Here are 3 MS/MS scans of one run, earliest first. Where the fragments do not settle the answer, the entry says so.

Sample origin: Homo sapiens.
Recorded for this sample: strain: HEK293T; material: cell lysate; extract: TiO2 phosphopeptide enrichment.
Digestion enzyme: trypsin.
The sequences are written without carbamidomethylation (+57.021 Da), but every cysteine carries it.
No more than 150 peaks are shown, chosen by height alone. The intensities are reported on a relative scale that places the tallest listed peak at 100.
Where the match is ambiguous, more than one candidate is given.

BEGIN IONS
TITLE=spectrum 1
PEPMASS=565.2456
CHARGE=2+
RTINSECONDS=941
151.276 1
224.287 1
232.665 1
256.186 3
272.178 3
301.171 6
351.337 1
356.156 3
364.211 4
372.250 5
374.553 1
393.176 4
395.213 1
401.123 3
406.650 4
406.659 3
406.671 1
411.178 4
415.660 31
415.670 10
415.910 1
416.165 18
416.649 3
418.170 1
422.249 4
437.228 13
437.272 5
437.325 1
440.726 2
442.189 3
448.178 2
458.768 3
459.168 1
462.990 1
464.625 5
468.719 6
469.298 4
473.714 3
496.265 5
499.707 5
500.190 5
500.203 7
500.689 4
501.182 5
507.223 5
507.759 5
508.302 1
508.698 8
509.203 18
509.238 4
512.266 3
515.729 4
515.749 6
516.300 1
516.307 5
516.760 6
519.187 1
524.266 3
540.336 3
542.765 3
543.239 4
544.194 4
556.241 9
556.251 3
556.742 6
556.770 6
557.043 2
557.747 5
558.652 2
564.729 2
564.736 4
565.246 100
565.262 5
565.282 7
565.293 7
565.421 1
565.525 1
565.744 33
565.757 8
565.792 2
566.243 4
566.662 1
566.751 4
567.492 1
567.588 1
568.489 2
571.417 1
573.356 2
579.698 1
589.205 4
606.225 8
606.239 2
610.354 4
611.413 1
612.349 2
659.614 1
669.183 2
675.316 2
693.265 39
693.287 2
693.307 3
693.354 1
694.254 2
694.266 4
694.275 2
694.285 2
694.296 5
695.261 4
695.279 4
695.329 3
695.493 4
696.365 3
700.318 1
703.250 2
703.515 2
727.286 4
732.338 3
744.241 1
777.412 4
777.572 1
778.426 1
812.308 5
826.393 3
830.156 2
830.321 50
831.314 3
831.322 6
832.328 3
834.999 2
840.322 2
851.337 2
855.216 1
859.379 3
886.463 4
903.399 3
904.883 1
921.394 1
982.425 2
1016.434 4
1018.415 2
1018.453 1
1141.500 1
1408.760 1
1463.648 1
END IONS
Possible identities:
1. IWHSSTY[Phospho]R: firm
Molecular formula: C48H69N14O16P
Precursor error: +1.1 ppm
Ions assigned: a2 = 272.18; y2-17 = 401.12; y6-18^2 = 406.66; int(WHS) = 411.18; y6^2 = 415.66; y6^2 13C = 416.17; b3 = 437.23; a4 = 496.27; y7-18^2 = 499.71; y7-17^2 = 500.19; y7-17^2 13C = 500.69; y3-18 = 501.18; y7^2 = 508.70; y3 = 519.19; b4 = 524.27; parent-18^2 = 556.24; parent-18^2 13C = 556.74; parent^2 = 565.25; y4-17 = 589.21; y4 = 606.23; y5 = 693.27; y6-18 = 812.31; y6 = 830.32; y6 13C = 831.32; y6 13C2 = 832.33

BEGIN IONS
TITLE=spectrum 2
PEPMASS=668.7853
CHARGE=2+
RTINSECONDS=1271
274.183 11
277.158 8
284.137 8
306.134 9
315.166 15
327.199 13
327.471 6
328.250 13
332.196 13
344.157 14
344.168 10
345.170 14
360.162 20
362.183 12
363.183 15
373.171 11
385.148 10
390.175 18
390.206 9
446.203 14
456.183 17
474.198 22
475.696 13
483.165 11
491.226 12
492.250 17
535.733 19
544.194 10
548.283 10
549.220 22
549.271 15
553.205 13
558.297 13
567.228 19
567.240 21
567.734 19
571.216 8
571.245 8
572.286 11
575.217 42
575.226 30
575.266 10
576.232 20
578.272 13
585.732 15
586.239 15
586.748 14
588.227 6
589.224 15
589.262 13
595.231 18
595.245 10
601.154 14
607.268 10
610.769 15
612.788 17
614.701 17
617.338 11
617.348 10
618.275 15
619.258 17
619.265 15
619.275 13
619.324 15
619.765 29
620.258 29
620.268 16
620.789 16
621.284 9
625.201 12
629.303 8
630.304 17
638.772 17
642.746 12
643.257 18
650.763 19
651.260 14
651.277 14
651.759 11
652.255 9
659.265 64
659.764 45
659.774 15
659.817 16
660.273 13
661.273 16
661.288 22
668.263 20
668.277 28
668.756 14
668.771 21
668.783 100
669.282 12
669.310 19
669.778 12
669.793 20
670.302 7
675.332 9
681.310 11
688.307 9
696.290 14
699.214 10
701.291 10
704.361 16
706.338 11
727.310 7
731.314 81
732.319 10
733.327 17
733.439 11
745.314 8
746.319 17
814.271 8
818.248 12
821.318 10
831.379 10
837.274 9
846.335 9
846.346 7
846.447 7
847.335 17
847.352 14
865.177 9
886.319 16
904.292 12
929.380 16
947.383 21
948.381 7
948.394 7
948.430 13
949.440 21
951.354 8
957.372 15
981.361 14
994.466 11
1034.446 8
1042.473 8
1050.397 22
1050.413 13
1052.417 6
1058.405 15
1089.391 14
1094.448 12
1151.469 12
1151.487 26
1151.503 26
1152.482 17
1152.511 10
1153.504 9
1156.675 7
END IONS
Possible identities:
1. GQGFTDGVY[Phospho]QGK: firm
Molecular formula: C55H82N15O22P
Precursor error: +4.8 ppm
Ions assigned: y3-17 = 315.17; y3 = 332.20; a4 = 362.18; b4 = 390.18; y8^2 = 474.20; b5 = 491.23; y10-18^2 = 567.24; y10-17^2 = 567.73; y4 = 575.23; y4 13C = 576.23; b6-17 = 589.22; parent^2 = 668.78; parent^2 13C = 669.28; parent^2 13C2 = 669.78; y6 = 731.31; y6 13C = 732.32; b8-17 = 745.31; y7 = 846.35; y8-18 = 929.38; y8 = 947.38; y8 13C = 948.38; y8 13C = 948.39; y9 = 1094.45; y10 = 1151.47; y10 13C = 1152.48

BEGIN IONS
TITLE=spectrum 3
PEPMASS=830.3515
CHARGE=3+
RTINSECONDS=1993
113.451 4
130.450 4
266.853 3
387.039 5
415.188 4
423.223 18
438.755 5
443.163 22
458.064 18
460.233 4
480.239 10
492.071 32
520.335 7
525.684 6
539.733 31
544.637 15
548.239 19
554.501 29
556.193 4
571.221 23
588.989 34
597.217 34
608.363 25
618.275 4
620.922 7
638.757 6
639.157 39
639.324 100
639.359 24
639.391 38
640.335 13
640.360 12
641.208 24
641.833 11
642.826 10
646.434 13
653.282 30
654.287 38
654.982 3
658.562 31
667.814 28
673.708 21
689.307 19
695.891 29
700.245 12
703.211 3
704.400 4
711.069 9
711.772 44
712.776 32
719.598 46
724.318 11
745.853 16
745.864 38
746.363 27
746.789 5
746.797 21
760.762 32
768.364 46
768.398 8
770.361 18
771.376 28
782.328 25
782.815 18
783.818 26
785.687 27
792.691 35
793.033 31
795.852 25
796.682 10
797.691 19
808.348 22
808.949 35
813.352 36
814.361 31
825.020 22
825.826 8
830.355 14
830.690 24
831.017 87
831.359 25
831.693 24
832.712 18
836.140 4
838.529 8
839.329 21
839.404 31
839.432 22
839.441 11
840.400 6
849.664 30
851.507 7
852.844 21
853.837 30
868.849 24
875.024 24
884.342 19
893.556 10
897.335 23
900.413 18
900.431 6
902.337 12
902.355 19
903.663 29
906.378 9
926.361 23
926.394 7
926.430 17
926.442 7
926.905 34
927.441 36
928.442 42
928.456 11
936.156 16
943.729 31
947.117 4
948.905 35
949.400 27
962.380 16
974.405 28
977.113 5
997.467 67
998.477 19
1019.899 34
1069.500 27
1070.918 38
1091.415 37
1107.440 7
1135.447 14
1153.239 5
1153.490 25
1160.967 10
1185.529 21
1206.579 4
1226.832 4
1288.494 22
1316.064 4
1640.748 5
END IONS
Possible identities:
1. TATCHSSSS[Phospho]PPIDAASAEPYGFR: speculative
2. TATCHS[Phospho]SSSPPIDAASAEPYGFR: speculative
3. TATCHSS[Phospho]SSPPIDAASAEPYGFR: speculative
4. TATCHSSS[Phospho]SPPIDAASAEPYGFR: speculative
The doubt is over which residue is modified.
Ions assigned for the leading candidate: b11-98^2 = 548.24; b5 = 571.22; b11^2 = 597.22; y5 = 639.32; y14^2 = 745.86; y14^2 13C = 746.36; b14^2 = 746.80; y6 = 768.36; parent-98^3 = 797.69; b16^2 = 825.83; parent^3 = 830.36; parent^3 13C = 830.69; y7 = 839.40; y7 13C = 840.40; y8 = 926.44; b19^2 = 974.41; y9 = 997.47; y9 13C = 998.48; b12-18 = 1288.49